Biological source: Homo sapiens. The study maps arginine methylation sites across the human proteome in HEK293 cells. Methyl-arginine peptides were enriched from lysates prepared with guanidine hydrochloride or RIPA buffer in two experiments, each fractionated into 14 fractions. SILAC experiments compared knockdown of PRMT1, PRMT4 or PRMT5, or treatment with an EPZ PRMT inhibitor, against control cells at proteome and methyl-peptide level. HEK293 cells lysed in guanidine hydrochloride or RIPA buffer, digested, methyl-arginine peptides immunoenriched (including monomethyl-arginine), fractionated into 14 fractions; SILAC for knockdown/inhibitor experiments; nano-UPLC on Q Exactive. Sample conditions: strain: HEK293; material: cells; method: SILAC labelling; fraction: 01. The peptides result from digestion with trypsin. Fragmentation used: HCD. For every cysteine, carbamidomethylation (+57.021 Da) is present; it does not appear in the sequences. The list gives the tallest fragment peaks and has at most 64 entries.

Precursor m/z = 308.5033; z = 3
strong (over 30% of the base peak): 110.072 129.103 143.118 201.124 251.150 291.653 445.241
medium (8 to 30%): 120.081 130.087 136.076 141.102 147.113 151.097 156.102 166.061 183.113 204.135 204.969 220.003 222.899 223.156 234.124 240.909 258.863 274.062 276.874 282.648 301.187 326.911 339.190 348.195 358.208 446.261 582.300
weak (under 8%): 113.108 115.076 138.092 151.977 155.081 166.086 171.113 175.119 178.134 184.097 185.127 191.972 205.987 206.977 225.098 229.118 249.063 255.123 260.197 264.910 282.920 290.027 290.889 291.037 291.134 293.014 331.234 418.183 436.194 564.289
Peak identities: 147.113: y1, 204.135: y2, 301.187: y3, 151.097: y3^2, 358.208: y4, 445.241: y5, 582.300: y6, 291.653: y6^2, 348.195: y7^2, 229.118: b2, 129.103: y1-18, 130.087: y1-17, 564.289: y6-18, 282.648: y6-18^2, 339.190: y7-18^2, 201.124: a2, 155.081: internal GP, 223.156: internal LH-28, 225.098: internal HS, 251.150: internal LH, 110.072: Imm-H
Plausible peptides:
- DLLHSGPGK	firm
Precursor mass error: +0.9 ppm
Intensity explained: 57%
Cleavages seen: 7 of 8
Source protein: Lysine-specific demethylase 3B (KDM3B, Q7LBC6)
Residues: 1295-1303
Neutral mass: 922.488 Da